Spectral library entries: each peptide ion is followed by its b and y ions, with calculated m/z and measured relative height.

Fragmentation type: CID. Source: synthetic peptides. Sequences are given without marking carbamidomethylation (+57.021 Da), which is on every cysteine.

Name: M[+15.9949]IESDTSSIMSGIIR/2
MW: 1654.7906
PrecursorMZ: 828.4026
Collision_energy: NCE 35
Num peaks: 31
261.127 12 b2
288.203 15 y2
390.169 21 b3
395.236 2 y7++
401.287 8 y3
458.309 35 y4
477.201 7 b4
482.268 2 y9++
532.792 1 y10++
545.341 63 y5
590.306 7 y11++
592.228 17 b5
676.381 100 y6
693.276 31 b6
698.343 18 y13++
780.308 22 b7
789.465 41 y7
867.340 9 b8
876.497 37 y8
963.529 53 y9
980.424 28 b9
1064.577 42 y10
1111.465 27 b10
1179.604 30 y11
1198.497 13 b11
1255.518 4 b12
1266.636 49 y12
1368.602 24 b13
1395.678 40 y13
1481.686 13 b14
1508.762 8 y14

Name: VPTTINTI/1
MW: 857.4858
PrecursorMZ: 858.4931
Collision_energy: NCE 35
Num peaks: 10
298.176 4 b3
347.193 5 y3
399.224 18 b4
460.277 5 y4
512.308 88 b5
561.324 10 y5
626.351 100 b6
662.372 7 y6
727.398 74 b7
759.425 46 y7

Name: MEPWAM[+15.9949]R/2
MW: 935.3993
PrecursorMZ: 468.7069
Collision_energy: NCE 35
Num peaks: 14
175.119 1 y1
261.090 23 b2
290.139 1 y4++
322.154 1 y2
338.665 100 y5++
358.143 1 b3
393.191 2 y3
403.187 1 y6++
544.222 1 b4
579.271 2 y4
615.260 1 b5
676.324 60 y5
762.295 1 b6
805.366 1 y6

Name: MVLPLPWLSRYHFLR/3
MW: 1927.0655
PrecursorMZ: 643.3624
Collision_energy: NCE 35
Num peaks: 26
231.116 10 b2
288.203 1 y2
344.200 8 b3
435.271 1 y3
441.253 1 b4
446.251 1 y6++
489.767 1 y7++
546.309 1 y8++
554.337 1 b5
572.330 1 y4
597.347 1 b10++
651.390 1 b6
678.878 1 b11++
687.875 5 y10++
735.394 1 y5
744.417 1 y11++
792.944 100 y12++
820.942 1 b13++
837.469 1 b7
849.486 52 y13++
877.484 1 b14++
899.020 6 y14++
950.553 1 b8
1037.585 1 b9
1091.611 1 y8
1356.750 1 b11

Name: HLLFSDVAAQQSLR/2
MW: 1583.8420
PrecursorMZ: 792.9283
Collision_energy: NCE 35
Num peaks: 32
251.150 23 b2
288.203 1 y2
364.234 11 b3
375.235 5 y3
387.217 1 y7++
436.751 1 y8++
477.756 1 b9++
494.265 1 y9++
503.294 10 y4
511.303 11 b4
598.335 4 b5
605.814 4 b11++
611.315 1 y11++
631.352 14 y5
649.330 1 b12++
667.857 1 y12++
702.389 28 y6
713.362 20 b6
773.426 37 y7
812.430 16 b7
872.495 28 y8
883.467 19 b8
954.504 11 b9
987.522 18 y9
1074.554 48 y10
1082.563 9 b10
1210.621 26 b11
1221.622 67 y11
1297.654 2 b12
1334.706 100 y12
1410.738 5 b13
1447.790 8 y13

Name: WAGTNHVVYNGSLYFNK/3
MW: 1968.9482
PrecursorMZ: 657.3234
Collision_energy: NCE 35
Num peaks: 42
204.616 1 y3++
258.124 6 b2
261.156 3 y2
286.147 1 y4++
315.145 1 b3
334.151 1 b6++
342.689 1 y5++
383.685 4 b7++
408.224 6 y3
414.716 1 y7++
416.193 2 b4
433.219 8 b8++
471.738 4 y8++
514.751 5 b9++
530.236 6 b5
553.269 11 y9++
571.287 24 y4
571.773 24 b10++
600.283 5 b11++
602.803 3 y10++
643.799 6 b12++
667.295 2 b6
684.372 13 y5
700.341 5 b13++
720.867 1 y12++
766.363 4 b7
771.404 9 y6
777.889 2 y13++
781.873 3 b14++
828.412 23 y14++
828.425 23 y7
855.407 3 b15++
856.923 100 y15++
865.432 9 b8
942.468 14 y8
1028.495 4 b9
1105.531 17 y9
1142.538 1 b10
1199.559 1 b11
1204.600 8 y10
1303.668 1 y11
1399.675 1 b13

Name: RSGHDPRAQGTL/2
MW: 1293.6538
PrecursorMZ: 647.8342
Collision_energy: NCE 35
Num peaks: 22
244.140 1 b2
301.162 1 b3
323.188 1 y6++
403.704 1 b7++
418.230 1 y4
429.227 1 y8++
438.221 1 b4
439.223 1 b8++
489.267 1 y5
503.252 1 b9++
526.268 1 y10++
531.763 1 b10++
553.248 91 b5
569.784 1 y11++
582.287 1 b11++
742.421 100 y7
806.402 1 b7
857.448 1 y8
994.506 1 y9
1005.497 1 b9
1051.528 1 y10
1138.560 1 y11

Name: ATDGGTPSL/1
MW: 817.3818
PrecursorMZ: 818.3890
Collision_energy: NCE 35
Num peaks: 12
288.119 1 b3
316.187 77 y3
345.140 1 b4
402.162 11 b5
417.234 12 y4
474.256 5 y5
503.210 100 b6
531.277 3 y6
600.262 5 b7
646.304 73 y7
687.294 24 b8
747.352 8 y8

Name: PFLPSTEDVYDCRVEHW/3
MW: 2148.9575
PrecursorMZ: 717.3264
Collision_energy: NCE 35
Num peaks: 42
205.097 1 y1
236.103 1 y3++
245.128 3 b2
342.156 3 y2
358.213 4 b3
443.703 13 y6++
455.265 1 b4
471.199 1 y3
501.217 1 y7++
542.297 1 b5
570.267 2 y4
582.748 1 y8++
632.282 5 y9++
643.345 2 b6
689.796 5 y10++
726.368 1 y5
754.317 2 y11++
772.388 1 b7
790.856 1 b13++
804.841 4 y12++
840.390 2 b14++
848.357 11 y13++
886.399 4 y6
887.415 9 b8
896.883 100 y14++
904.912 10 b15++
953.425 3 y15++
973.441 18 b16++
986.483 2 b9
1001.426 2 y7
1026.960 1 y16++
1149.546 1 b10
1164.489 1 y8
1263.557 1 y9
1264.573 5 b11
1378.584 1 y10
1424.604 1 b12
1507.627 1 y11
1608.675 1 y12
1695.707 1 y13
1792.760 1 y14
1808.816 1 b15

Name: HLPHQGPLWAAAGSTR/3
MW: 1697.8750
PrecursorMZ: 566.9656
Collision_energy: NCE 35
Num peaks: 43
175.119 2 y1
182.103 1 y3++
210.614 1 y4++
243.135 1 b4++
246.132 1 y5++
251.150 34 b2
276.167 2 y2
307.164 6 b5++
317.169 1 y7++
335.675 5 b6++
348.203 1 b3
363.199 7 y3
384.201 7 b7++
410.209 4 y8++
420.220 50 y4
440.743 42 b8++
485.262 19 b4
491.257 55 y5
515.277 25 y10++
533.783 55 b9++
543.788 8 y11++
562.294 49 y6
604.820 83 b11++
607.817 13 y12++
613.320 7 b5
633.331 63 y7
640.338 66 b12++
668.849 7 b13++
670.342 9 b6
676.347 7 y13++
712.365 6 b14++
724.873 100 y14++
762.889 2 b15++
767.395 1 b7
781.415 15 y15++
819.411 32 y8
880.479 11 b8
932.495 5 y9
1029.548 5 y10
1066.558 1 b9
1086.569 4 y11
1137.595 1 b10
1214.628 2 y12

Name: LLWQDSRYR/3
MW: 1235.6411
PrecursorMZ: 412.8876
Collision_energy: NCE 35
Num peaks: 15
175.119 1 y1
227.175 8 b2
291.161 14 y4++
348.675 1 y5++
413.255 1 b3
450.240 1 b7++
494.283 1 y3
505.744 100 y7++
531.772 1 b8++
541.313 1 b4
562.286 5 y8++
581.315 1 y4
656.340 3 b5
696.342 1 y5
899.473 1 b7

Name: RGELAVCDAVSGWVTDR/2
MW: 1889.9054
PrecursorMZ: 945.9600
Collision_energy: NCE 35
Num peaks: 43
290.146 1 y2
343.172 4 b3
391.194 1 y3
451.213 1 b8++
456.257 2 b4
460.235 2 y8++
486.732 1 b9++
490.262 1 y4
527.294 4 b5
536.266 2 b10++
553.267 1 y10++
579.782 1 b11++
608.293 1 b12++
626.362 4 b6
633.283 1 y11++
676.341 3 y5
701.333 1 b13++
718.335 1 y13++
733.363 5 y6
774.877 2 y14++
786.393 5 b7
801.391 3 b15++
820.395 7 y7
839.399 3 y15++
858.904 5 b16++
901.420 100 b8
919.463 8 y8
972.457 8 b9
990.500 82 y9
1071.525 12 b10
1105.527 5 y10
1158.557 6 b11
1215.579 10 b12
1265.558 8 y11
1364.626 4 y12
1401.658 6 b13
1435.663 3 y13
1500.726 6 b14
1548.748 8 y14
1601.774 2 b15
1677.790 2 y15
1716.801 45 b16
1734.812 8 y16